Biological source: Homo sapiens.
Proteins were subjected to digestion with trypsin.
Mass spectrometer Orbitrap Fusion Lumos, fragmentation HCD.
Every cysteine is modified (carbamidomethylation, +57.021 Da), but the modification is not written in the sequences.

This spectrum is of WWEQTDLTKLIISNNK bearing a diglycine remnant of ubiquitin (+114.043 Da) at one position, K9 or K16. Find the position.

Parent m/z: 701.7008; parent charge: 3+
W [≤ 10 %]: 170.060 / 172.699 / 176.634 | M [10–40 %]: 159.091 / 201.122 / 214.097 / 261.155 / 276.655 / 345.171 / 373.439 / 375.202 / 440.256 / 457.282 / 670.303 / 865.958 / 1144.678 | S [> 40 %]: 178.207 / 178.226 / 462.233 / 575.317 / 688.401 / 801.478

With the modification on K9 there is a fit to y4 at 462.233, y5 at 575.317 and y6 at 688.401; with it on K16 there is not. Site: K9. Peptide: WWEQTDLTK(gg)LIISNNK.

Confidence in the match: almost certain
Fragment ions:
m/z 575.32: y5
m/z 688.40: y6
m/z 462.23: y4
m/z 801.48: y7
m/z 159.09: immonium W
m/z 345.17: a2
m/z 1144.68: y9
m/z 865.96: y14^2
m/z 261.16: y2
m/z 375.20: y3
m/z 201.12: IS internal